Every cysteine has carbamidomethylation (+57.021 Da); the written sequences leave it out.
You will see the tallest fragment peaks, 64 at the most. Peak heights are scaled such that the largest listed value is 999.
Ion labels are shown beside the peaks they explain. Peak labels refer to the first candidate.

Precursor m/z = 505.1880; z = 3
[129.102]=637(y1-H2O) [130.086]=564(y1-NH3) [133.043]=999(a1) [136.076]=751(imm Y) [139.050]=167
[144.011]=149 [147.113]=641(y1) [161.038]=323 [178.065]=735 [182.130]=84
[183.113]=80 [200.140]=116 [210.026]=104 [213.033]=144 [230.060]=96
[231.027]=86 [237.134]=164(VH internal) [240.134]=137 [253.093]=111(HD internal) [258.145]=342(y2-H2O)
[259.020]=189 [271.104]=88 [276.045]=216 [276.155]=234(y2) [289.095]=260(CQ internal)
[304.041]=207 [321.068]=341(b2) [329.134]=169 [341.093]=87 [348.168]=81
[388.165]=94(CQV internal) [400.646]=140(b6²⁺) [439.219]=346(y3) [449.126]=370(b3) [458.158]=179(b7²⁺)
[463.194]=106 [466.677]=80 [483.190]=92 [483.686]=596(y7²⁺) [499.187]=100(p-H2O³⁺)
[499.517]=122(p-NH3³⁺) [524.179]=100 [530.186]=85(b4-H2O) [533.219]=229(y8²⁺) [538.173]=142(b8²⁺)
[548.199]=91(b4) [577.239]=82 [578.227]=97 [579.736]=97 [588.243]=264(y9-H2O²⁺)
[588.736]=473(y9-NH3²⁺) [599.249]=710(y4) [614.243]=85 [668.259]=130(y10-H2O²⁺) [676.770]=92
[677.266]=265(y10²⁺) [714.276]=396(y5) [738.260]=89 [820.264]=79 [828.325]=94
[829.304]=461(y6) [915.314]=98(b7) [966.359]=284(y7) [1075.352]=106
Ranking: {"CCQVHDN[Deamidated]CYEK": "almost certain, 99%"}
PTMs: deamidation on N7 | Bond coverage: 10 of 10 | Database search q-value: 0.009 | Source protein: Basic phospholipase A2 CM-III (P00604) | Residues: 43-53 | Precursor neutral mass: 1512.542 Da

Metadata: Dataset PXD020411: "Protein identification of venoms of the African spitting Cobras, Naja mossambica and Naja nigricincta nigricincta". Organisms in this study: Naja mossambica and Naja nigricincta nigricincta. Conditions of this sample: material: venom; extract: unstained SDS-PAGE, in-gel trypsin digestion; method: DDA re-run with precursor exclusion list. Digestion enzyme: trypsin.